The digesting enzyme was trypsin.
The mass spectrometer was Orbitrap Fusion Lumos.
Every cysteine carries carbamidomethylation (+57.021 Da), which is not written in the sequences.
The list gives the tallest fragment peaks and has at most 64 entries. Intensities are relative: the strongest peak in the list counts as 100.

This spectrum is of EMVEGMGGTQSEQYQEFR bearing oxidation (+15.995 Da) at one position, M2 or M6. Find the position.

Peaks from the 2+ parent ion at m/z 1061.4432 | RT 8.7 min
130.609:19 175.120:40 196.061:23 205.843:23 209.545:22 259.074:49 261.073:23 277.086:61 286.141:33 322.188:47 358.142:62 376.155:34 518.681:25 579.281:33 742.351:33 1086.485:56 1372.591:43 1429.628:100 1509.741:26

M2, not M6, is consistent with b2 at 277.086 and b3 at 376.155. The peptide is EM[+15.9949]VEGMGGTQSEQYQEFR, with the modification on M2.

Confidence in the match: almost certain
Assignments: y1 +R at 175.120 | y2 +F at 322.188 | y4 +QE at 579.281 | y5 +Y at 742.351 | y8 +SEQ at 1086.485 | y11 +GTQ at 1372.591 | y12 +G at 1429.628 | b2 +EM[+15.9949] at 277.086 | b3 +V at 376.155 | b2-18 at 259.074 | b3-18 at 358.142 | int. VEG at 286.141